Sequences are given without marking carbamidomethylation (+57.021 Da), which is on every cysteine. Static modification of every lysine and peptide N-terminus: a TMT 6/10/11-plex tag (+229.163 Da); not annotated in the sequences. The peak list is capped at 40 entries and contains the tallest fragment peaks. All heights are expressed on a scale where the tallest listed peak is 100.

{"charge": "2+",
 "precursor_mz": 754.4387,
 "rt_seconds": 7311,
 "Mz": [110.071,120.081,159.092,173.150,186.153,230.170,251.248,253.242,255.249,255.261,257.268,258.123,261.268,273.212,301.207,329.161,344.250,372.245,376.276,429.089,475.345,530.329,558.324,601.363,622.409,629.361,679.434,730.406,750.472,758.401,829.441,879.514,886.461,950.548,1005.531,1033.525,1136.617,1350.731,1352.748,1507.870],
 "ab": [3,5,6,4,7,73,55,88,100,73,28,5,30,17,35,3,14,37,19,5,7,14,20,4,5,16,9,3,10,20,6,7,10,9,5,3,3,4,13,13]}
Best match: AAWAEAGFVK
Estimated confidence: confident
Elemental formula: C66[13C]8H112N14[15N]2O17
Precursor mass error: +1.9 ppm
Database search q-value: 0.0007
Organism: Cyprinodon variegatus
Neutral mass: 1506.863 Da
Cleavage: one end was not made by the enzyme
Matched peaks:
- y1 +K, 376.276
- y2 +V, 475.345
- y3 +F, 622.409
- y4 +G, 679.434
- y5 +A, 750.472
- y6 +E, 879.514
- y7 +A, 950.548
- b1 +A, 301.207
- b2 +A, 372.245
- b3 +W, 558.324
- b4 +A, 629.361
- b5 +E, 758.401
- b6 +A, 829.441
- b7 +G, 886.461
- b8 +F, 1033.525
- a1, 273.212
- a2, 344.250
- a3, 530.329
- a4, 601.363
- a5, 730.406
- a8, 1005.531
- precursor, 1507.870
- internal AWA, 329.161
- imm. F, 120.081
- imm. W, 159.092
- cleaved tag, 230.170

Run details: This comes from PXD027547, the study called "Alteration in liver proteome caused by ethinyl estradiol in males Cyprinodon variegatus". Sampled organism(s): Cyprinodon variegatus. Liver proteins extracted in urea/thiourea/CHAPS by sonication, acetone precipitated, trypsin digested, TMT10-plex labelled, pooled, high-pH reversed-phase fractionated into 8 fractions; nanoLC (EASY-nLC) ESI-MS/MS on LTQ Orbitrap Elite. Experimental condition: run type: fraction series; material: liver; sex: male; TMT mix: 5 ethinyl estradiol 100 ng/L pools and 5 solvent control (DMSO) pools; time: 7 days exposure. Digestion: trypsin. Acquisition instrument: LTQ Orbitrap Elite.